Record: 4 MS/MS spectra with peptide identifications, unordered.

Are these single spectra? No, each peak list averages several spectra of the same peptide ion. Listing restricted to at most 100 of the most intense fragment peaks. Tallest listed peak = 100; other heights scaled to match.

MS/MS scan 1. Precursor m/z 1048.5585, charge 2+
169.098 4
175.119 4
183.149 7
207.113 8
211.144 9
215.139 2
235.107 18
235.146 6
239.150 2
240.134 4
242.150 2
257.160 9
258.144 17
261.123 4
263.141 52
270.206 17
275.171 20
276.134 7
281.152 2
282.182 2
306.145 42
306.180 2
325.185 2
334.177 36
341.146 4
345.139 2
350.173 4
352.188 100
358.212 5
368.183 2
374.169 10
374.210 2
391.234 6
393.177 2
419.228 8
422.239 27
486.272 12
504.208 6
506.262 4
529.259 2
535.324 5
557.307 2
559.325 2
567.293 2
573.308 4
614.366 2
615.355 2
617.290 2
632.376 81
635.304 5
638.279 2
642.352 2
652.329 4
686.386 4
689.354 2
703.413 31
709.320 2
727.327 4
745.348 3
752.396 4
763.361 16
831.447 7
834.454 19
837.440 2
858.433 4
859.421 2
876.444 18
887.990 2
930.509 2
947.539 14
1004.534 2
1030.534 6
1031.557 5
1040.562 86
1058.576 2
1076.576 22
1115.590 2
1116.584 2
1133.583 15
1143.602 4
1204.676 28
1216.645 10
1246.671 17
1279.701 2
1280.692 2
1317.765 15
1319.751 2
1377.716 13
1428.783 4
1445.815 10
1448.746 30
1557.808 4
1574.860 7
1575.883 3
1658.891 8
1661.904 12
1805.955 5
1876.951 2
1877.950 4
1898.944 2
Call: AYALSEQLKEIM[+15.9949]APLFQK
Confidence: very high, 99%
Fragment ions:
y2: 275.171
y3: 422.239
y4: 535.324
y5: 632.376
y6: 703.413
b2: 235.107
b3: 306.145
b4: 419.228
b5: 506.262
b6: 635.304
b7: 763.361
b8: 876.444
b9: 1004.534
b10: 1133.583
b10 2+: 567.293
b11: 1246.671
y2-H2O: 257.160
y2-NH3: 258.144
y5-NH3: 615.355
y6-NH3: 686.386
b6-H2O: 617.290
b7-H2O: 745.348
b8-H2O: 858.433
b8-NH3: 859.421
a2: 207.113
a4: 391.234
int. APL: 282.182
int. SEQ: 345.139
int. PLF: 358.212
int. PLFQ: 486.272

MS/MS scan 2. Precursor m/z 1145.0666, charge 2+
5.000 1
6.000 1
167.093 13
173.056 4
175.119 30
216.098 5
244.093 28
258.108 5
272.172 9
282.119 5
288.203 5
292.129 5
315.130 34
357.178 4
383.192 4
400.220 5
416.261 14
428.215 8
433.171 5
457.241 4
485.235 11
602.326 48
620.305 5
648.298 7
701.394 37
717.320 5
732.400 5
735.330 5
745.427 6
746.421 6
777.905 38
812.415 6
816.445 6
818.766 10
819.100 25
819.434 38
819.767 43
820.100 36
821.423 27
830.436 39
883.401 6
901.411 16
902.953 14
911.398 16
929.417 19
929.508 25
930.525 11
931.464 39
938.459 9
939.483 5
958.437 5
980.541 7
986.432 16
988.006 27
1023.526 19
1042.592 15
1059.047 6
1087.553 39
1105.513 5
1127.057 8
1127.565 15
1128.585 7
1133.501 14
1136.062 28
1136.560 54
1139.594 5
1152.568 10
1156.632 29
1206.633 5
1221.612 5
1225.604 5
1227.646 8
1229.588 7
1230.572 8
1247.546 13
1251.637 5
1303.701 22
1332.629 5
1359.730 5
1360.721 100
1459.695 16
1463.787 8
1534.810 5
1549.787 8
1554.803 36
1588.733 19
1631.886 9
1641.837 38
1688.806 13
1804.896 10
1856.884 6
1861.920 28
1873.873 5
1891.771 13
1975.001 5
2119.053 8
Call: DGAALGYSH[+57.0215]GFNIVEVGEQIR
Confidence: very high, 99%
Fragment ions:
y1: 175.119
y2: 288.203
y3: 416.261
y5: 602.326
y6: 701.394
y7: 830.436
y8: 929.508
y9: 1042.592
y10: 1156.632
y11: 1303.701
y12: 1360.721
y13: 1554.803
y13 2+: 777.905
y14: 1641.837
y14 2+: 821.423
y15: 1804.896
y15 2+: 902.953
y16: 1861.920
y16 2+: 931.464
y17: 1975.001
y17 2+: 988.006
y18 2+: 1023.526
y19 2+: 1059.047
y20 2+: 1087.553
b2: 173.056
b3: 244.093
b4: 315.130
b5: 428.215
b6: 485.235
b7: 648.298
b8: 735.330
b9: 929.417
b10: 986.432
b11: 1133.501
b12: 1247.546
b14: 1459.695
b15: 1588.733
b18: 1873.873
b8-H2O: 717.320
b9-H2O: 911.398
a3: 216.098
a5: 400.220
a6: 457.241
a7: 620.305
a9: 901.411
a10: 958.437
a11: 1105.513
parent-H2O 2+: 1136.062
parent-NH3 2+: 1136.560
int. EQ: 258.108
int. SH[+57.0215]: 282.119
y8 isotope: 930.525

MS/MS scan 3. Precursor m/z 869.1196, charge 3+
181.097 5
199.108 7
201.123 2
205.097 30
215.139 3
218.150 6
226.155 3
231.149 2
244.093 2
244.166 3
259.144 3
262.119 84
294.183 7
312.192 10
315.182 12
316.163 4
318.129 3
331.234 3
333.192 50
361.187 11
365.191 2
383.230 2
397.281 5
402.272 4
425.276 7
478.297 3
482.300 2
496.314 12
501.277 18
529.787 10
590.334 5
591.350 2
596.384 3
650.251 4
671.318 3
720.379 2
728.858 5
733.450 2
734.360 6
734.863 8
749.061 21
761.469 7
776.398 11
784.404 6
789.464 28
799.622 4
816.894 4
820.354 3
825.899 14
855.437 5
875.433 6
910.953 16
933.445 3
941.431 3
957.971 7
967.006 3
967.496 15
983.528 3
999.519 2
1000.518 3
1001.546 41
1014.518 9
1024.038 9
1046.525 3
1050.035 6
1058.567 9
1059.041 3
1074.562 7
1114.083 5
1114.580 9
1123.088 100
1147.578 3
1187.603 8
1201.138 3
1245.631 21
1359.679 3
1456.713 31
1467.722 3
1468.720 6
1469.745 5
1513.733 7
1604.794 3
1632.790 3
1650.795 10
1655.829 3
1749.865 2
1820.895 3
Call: GFGVPTLIAVH[+57.0215]PENDPKGEGMAIAK
Confidence: very high, 99%
Fragment ions:
y2: 218.150
y3: 331.234
y4: 402.272
y6: 590.334
y8: 776.398
y10: 1001.546
y10 2+: 501.277
y14: 1456.713
y14 2+: 728.858
y15: 1650.795
y15 2+: 825.899
y16: 1749.865
y16 2+: 875.433
y17: 1820.895
y17 2+: 910.953
y18 2+: 967.496
y19 2+: 1024.038
y20 2+: 1074.562
y21 2+: 1123.088
y23 2+: 1201.138
b2: 205.097
b3: 262.119
b4: 361.187
y2-NH3: 201.123
y10-H2O: 983.528
y15-H2O: 1632.790
y15-H2O 2+: 816.894
y21-H2O 2+: 1114.083
y21-NH3 2+: 1114.580
a4: 333.192
int. PT-H2O: 181.097
int. PT: 199.108
int. TL: 215.139
int. PK: 226.155
int. EN: 244.093
int. PTL-H2O: 294.183
int. PTL: 312.192
int. AVH[+57.0215]: 365.191
int. LIAV: 397.281
int. PTLI: 425.276
int. PTLIA: 496.314

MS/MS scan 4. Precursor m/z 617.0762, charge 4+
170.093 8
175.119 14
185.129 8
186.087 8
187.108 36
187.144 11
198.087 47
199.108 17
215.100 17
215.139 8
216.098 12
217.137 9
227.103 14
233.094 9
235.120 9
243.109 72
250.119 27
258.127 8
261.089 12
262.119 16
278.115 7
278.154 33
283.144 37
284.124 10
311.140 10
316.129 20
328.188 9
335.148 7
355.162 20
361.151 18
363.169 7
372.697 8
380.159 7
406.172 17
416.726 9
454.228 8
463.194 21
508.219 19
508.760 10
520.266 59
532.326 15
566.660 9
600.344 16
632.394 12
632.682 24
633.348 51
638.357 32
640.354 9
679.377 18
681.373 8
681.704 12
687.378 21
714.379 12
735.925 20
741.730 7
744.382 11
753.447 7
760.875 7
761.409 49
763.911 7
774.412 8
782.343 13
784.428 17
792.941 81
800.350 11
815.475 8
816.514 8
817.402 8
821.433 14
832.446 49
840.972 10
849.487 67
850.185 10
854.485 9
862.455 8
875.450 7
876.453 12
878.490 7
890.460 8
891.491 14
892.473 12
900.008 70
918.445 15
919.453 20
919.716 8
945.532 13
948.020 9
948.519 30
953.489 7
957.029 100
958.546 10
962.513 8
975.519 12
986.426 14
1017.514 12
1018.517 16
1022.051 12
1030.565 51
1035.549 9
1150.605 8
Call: [+57.0215]-ANYFNTLNLRQQLAQLGKC[+57.0215]R
Confidence: very high, 99%
Fragment ions:
y1: 175.119
y2: 335.148
y4: 520.266
y5: 633.348
y6: 761.409
y7: 832.446
y7 2+: 416.726
y7 3+: 278.154
y8: 945.532
y11 2+: 679.377
y12 2+: 735.925
y13 2+: 792.941
y14 2+: 849.487
y14 3+: 566.660
y15 2+: 900.008
y15 3+: 600.344
y16 2+: 957.029
y16 3+: 638.357
y17 2+: 1030.565
y17 3+: 687.378
y18 3+: 741.730
b2: 243.109
b3: 406.172
y6-NH3: 744.382
y6-NH3 2+: 372.697
y13-NH3 2+: 784.428
y14-NH3 2+: 840.972
y15-NH3 2+: 891.491
y16-H2O 2+: 948.020
y16-NH3 2+: 948.519
y17-NH3 2+: 1022.051
int. LA: 185.129
int. TL-CO: 187.144
int. NT-H2O: 198.087
int. TL: 215.139
int. NT: 216.098
int. NY-CO: 250.119
int. FN: 262.119
int. NY: 278.115
int. YF-CO: 283.144
int. YF: 311.140
int. FNT: 363.169

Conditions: This one is from Escherichia coli. Tandem mass spectra were obtained by HCD.